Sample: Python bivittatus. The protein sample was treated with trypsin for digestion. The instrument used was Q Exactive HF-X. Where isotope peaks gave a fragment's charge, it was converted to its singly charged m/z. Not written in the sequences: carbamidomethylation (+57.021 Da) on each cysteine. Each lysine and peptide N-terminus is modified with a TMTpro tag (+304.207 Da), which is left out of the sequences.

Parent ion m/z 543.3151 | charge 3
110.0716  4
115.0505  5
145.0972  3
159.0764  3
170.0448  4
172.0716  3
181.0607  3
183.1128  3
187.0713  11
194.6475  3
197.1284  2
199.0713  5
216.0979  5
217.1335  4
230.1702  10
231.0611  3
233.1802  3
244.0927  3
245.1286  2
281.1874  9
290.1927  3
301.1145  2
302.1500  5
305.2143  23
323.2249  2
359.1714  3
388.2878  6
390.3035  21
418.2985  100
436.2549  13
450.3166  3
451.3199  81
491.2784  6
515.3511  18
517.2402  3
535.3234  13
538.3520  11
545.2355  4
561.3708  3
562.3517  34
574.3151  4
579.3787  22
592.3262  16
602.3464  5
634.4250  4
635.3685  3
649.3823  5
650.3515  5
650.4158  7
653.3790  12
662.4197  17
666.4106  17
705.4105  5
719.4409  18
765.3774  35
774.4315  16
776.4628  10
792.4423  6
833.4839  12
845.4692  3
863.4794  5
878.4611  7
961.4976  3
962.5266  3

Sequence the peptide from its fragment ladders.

Neutral mass 1626.923 Da (precursor m/z 543.3151, 3+).

y-ion ladder, read starting at the C-terminus, from H2O plus a proton (19.018):
y1 451.3199: +432.3021 = K(+304.21)
y2 579.3787: +128.0588 = Q
y3 666.4106: +87.0319 = S
MH+ exceeds the last y ion by 961.52, corresponding to an open gap

b series, read from the N-terminus, beginning at a proton (1.007):
b1 418.2985: +417.2912 = L/I with the terminal +304.21
b2 515.3511: +97.0526 = P
b3 662.4197: +147.0686 = F
b4 719.4409: +57.0212 = G
b5 776.4628: +57.0219 = G
b6 833.4839: +57.0211 = G
b7 962.5266: +129.0427 = E
Delta mass, final b ion to full peptide (MH+ minus water): 647.39 = an open gap

Match: IPFGGGESQK, calculated mass 1626.923 Da. Caveat: nothing in these steps tells L from I.

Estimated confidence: 99%
Ion assignments: 451.32 y1 | 579.38 y2 | 290.19 y2 2+ | 666.41 y3 | 418.30 b1 | 515.35 b2 | 662.42 b3 | 719.44 b4 | 776.46 b5 | 833.48 b6 | 962.53 b7 | 561.37 y2-H2O | 562.35 y2-NH3 | 649.38 y3-NH3 | 390.30 a1 | 634.43 a3 | 115.05 int(GG) | 159.08 int(GE-CO) | 172.07 int(GGG) | 187.07 int(GE) | 216.10 int(SQ) | 217.13 int(PF-CO) | 244.09 int(GGE) | 245.13 int(PF) | 301.11 int(GGGE) | 302.15 int(PFG) | 359.17 int(PFGG) | 545.24 int(PFGGGE) | 305.21 tag ion